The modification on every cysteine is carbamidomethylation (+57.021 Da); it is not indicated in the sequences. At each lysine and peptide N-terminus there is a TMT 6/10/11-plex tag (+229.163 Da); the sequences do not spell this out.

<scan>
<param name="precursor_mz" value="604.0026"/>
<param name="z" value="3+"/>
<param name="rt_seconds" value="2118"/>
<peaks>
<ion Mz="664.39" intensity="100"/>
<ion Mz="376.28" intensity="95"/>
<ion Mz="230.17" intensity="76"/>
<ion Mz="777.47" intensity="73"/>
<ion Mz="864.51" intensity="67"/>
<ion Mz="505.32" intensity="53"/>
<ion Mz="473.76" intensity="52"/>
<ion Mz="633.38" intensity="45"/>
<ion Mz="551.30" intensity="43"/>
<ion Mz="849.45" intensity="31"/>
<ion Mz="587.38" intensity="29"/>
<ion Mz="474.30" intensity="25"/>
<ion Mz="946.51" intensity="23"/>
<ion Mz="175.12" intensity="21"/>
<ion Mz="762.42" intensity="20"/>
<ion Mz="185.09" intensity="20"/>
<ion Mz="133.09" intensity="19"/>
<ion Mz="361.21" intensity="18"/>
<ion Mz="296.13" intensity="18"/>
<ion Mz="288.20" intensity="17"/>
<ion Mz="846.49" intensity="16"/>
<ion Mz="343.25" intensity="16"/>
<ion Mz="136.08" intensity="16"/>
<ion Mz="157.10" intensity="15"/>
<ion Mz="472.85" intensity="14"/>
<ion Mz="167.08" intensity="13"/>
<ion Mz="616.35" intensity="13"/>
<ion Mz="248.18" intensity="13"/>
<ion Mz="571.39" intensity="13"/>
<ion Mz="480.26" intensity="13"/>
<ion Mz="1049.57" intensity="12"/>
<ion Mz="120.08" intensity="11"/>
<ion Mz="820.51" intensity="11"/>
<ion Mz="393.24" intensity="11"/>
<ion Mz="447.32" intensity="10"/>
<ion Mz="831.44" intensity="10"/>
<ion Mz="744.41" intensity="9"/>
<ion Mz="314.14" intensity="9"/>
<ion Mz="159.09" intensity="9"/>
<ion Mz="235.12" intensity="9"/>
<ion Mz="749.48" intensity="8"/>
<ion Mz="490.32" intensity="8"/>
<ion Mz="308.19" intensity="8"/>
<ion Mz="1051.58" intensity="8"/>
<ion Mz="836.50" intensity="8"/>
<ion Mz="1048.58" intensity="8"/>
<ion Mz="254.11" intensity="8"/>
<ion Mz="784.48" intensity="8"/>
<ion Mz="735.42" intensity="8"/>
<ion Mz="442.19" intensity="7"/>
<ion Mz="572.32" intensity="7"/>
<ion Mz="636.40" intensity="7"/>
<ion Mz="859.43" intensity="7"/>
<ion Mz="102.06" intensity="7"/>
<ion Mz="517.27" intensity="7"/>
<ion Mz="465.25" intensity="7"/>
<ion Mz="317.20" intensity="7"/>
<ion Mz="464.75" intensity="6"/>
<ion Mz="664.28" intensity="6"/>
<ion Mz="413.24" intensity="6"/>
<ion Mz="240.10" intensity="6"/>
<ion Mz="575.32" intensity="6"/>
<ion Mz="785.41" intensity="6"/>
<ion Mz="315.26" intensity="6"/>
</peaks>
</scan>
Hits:
1) YSALLSPSEQEK (99%)
Formula: C75[13C]8H134N16[15N]2O26
Monoisotopic mass: 1808.9926 Da
Bonds covered: 11 of 11
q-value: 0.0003
Source protein: Arf-GAP with coiled-coil, ANK repeat and PH domain-containing protein 2 (Acap2, Q6ZQK5)
Residues: 516-527
Fragment ions: imm E 102.06; imm Y 136.08; int. SP-CO 157.10; int. SP-H2O 167.08; int. SP 185.09; tag ion 230.17; int. PSE-H2O 296.13; y3-H2O++ 308.19; int. PSE 314.14; y1+ 376.28; b1+ 393.24; int. PSEQ 442.19; y6-H2O++ 464.75; y6-H2O++ M+1 465.25; y6++ 473.76; b2+ 480.26; y2+ 505.32; y7++ 517.27; b3+ 551.30; y3-NH3+ 616.35; y3+ 633.38; b4+ 664.39; y4-H2O+ 744.41; a5+ 749.48; y4+ 762.42; b5+ 777.47; y5-H2O+ 831.44; a6+ 836.50; b6-H2O+ 846.49; y5+ 849.45; b6+ 864.51; y6+ 946.51

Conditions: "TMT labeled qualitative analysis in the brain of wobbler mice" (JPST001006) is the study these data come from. Taxonomy: Mus musculus. Recorded for this sample: material: brain; tmt mix: wobbler and wild type; fraction: 12. Protease used: trypsin. The peptides were measured on Q Exactive.